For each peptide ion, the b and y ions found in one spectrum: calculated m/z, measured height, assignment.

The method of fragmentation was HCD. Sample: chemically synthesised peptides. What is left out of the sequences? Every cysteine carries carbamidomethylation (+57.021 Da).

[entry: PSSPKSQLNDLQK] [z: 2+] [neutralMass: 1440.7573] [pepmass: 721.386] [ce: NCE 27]
147.1128, 21 y1+
185.0921, 11 b2+
272.1241, 28 b3+
275.1714, 34 y2+
388.2554, 38 y3+
497.2718, 21 b5+
527.7618, 14 b10++
584.3038, 15 b6+
585.8275, 73 y10++
617.3253, 20 y5+
629.3435, 100 y11++
648.3331, 42 b12++
672.8595, 46 y12++
730.4094, 19 y6+
945.5000, 38 y8+
1054.5164, 35 b10+
1167.6005, 29 b11+
1170.6477, 69 y10+
1257.6797, 13 y11+
1295.6591, 23 b12+

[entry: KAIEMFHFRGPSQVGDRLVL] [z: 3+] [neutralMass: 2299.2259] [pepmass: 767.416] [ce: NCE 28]
132.1019, 8 y1+
200.1394, 15 b2+
313.2234, 16 b3+
442.2660, 8 b4+
500.3555, 21 y4+
573.3065, 13 b5+
580.8053, 7 b9++
648.8727, 7 y12++
701.3585, 53 b12++
722.4070, 33 y13++
790.9364, 76 y14++
864.4706, 70 y15++
929.9909, 80 y16++
994.5122, 87 y17++
1051.0542, 84 y18++
1086.5728, 100 y19++
1140.6372, 9 y11+

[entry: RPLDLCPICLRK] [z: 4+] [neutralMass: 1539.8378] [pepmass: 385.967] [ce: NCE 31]
147.1128, 13 y1+
241.6397, 1 b4++
254.1611, 22 b2+
262.8267, 2 y6+++
288.6679, 3 y4++
298.1818, 3 b5++
303.2139, 3 y2+
345.2100, 6 y5++
367.2452, 13 b3+
393.7364, 58 y6++
416.2980, 7 y3+
473.7517, 11 y7++
482.2722, 100 b4+
483.2655, 23 b8++
576.3286, 60 y4+
595.3562, 31 b5+
689.4127, 28 y5+
786.4655, 16 y6+
946.4961, 2 y7+

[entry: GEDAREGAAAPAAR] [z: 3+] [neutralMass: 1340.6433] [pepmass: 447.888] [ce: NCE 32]
175.1190, 25 y1+
187.0713, 15 b2+
207.6266, 47 y4++
243.1452, 6 y5++
246.1561, 5 y2+
317.1932, 14 y3+
414.2459, 100 y4+
485.2831, 19 y5+
520.7834, 30 y11++
529.2365, 8 b5+
556.3202, 13 y6+
578.2969, 92 y12++
715.3005, 6 b7+
786.3376, 24 b8+
857.3748, 29 b9+
928.4119, 13 b10+

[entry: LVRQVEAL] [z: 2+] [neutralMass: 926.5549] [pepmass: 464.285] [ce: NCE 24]
132.1019, 40 y1+
203.1390, 52 y2+
213.1598, 7 b2+
298.6976, 3 b5++
332.1816, 4 y3+
363.2189, 28 b6++
369.2609, 4 b3+
398.7374, 27 b7++
497.3195, 3 b4+
596.3879, 24 b5+
715.4097, 19 y6+
725.4304, 100 b6+
796.4676, 80 b7+
814.4781, 4 y7+

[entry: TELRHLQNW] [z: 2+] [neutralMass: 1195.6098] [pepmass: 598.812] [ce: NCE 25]
205.0972, 18 y1+
231.0975, 13 b2+
319.1401, 43 y2+
344.1816, 1 b3+
375.7165, 3 b6++
427.2250, 1 y6++
439.7458, 37 b7++
447.1987, 14 y3+
483.7670, 15 y7++
496.7672, 100 b8++
500.2827, 13 b4+
548.2883, 3 y8++
560.2827, 5 y4+
637.3416, 20 b5+
697.3416, 9 y5+
750.4257, 47 b6+
853.4427, 10 y6+
878.4843, 65 b7+
966.5268, 15 y7+
992.5272, 11 b8+

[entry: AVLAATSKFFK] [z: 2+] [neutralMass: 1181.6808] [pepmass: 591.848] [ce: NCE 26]
147.1128, 8 y1+
171.1128, 40 b2+
284.1969, 38 b3+
294.1812, 6 y2+
355.2340, 19 b4+
414.7343, 8 y7++
426.2711, 7 b5+
441.2496, 11 y3+
450.2529, 22 y8++
506.7949, 100 y9++
556.3292, 11 y10++
569.3446, 4 y4+
656.3766, 11 y5+
742.4457, 1 b8+
757.4243, 35 y6+
828.4614, 60 y7+
889.5142, 4 b9+
899.4985, 77 y8+
1012.5826, 52 y9+
1036.5826, 9 b10+

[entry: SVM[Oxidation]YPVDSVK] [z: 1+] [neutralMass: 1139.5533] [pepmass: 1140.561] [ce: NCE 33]
147.1128, 4 y1+
187.1077, 6 b2+
246.1812, 2 y2+
333.2133, 13 y3+
334.1431, 40 b3+
448.2402, 22 y4+
497.2065, 8 b4+
547.3086, 2 y5+
594.2592, 5 b5+
644.3614, 100 y6+
693.3276, 2 b6+
807.4247, 27 y7+
808.3546, 3 b7+
895.3866, 2 b8+
954.4601, 7 y8+

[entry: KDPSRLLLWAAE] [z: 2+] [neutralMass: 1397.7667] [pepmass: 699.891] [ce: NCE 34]
148.0604, 99 y1+
219.0975, 100 y2+
244.1292, 69 b2+
290.1347, 18 y3+
341.1819, 3 b3+
349.2032, 2 b6++
405.7452, 14 b7++
462.2873, 25 b8++
476.2140, 12 y4+
555.3269, 40 b9++
578.3297, 2 y10++
584.3151, 5 b5+
589.2980, 2 y5+
590.8455, 77 b10++
626.3641, 25 b11++
697.3992, 4 b6+
810.4832, 18 b7+
923.5673, 36 b8+
971.5673, 1 y8+
1058.5994, 2 y9+
1109.6466, 17 b9+
1155.6521, 62 y10+
1180.6837, 14 b10+
1251.7208, 2 b11+
1270.6790, 8 y11+